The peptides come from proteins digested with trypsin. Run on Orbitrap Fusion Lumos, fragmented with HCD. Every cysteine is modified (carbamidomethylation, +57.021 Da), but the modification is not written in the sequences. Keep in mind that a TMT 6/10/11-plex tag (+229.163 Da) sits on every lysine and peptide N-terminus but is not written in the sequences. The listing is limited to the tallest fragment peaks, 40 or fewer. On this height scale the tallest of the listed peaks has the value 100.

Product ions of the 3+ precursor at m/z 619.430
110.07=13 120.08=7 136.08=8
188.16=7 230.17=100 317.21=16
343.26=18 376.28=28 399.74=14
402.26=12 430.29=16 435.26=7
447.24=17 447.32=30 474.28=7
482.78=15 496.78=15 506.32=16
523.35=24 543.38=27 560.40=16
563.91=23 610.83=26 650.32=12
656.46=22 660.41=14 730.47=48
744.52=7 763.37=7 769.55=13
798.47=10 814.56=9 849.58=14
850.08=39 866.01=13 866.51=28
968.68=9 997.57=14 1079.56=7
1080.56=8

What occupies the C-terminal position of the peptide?
Alanine (A).

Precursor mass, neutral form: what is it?
Multiplying (m/z − 1.00728) by 3 gives a neutral mass of 1855.268 Da.

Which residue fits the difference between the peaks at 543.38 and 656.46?
Peak-to-peak difference 113.08; matches leucine or isoleucine (L/I), residue mass 113.08.

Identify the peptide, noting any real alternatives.
SLLILKPSVKA
Estimated probability: 99%

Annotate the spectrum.
* 230.17 = tag ion
* 317.21 = b1
* 430.29 = b2
* 447.32 = y2
* 543.38 = b3
* 563.91 = b6^2+
* 656.46 = b4
* 730.47 = y5
* 769.55 = b5

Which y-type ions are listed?
y2 and y5.